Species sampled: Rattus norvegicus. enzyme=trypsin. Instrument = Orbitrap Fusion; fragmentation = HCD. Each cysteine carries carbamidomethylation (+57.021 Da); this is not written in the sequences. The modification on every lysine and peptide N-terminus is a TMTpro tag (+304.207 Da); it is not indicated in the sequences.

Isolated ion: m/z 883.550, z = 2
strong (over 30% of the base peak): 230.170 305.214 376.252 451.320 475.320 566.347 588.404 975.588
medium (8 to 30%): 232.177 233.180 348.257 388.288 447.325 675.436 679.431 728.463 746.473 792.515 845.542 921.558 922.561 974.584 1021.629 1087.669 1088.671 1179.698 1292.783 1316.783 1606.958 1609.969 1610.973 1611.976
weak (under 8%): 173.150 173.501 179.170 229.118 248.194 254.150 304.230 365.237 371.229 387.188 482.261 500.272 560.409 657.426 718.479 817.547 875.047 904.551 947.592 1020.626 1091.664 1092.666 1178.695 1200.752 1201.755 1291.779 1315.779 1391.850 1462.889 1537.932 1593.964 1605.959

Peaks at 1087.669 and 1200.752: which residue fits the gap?
It works out to 113.083, which fits leucine or isoleucine (L/I) (residue mass 113.084).

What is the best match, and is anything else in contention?
AVLSAVELLDK
Estimated probability: 99%

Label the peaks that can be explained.
y1 (451.32); y2 (566.35); y3 (679.43); y4 (792.52); y5 (921.56); y6 (1020.63); y7 (1091.66); y8 (1178.70); y9 (1291.78); b1 (376.25); b2 (475.32); b3 (588.40); b4 (675.44); b5 (746.47); b6 (845.54); b7 (974.58); b8 (1087.67); b9 (1200.75); b10 (1315.78); b4-H2O (657.43); b5-H2O (728.46); a1 (348.26); a2 (447.33); a3 (560.41); a5 (718.48); a6 (817.55); internal VE (229.12); internal VLSA (371.23); internal SAVE (387.19); whole tag (305.21); y5 M+1 (922.56); b7 M+1 (975.59); y7 M+1 (1092.67)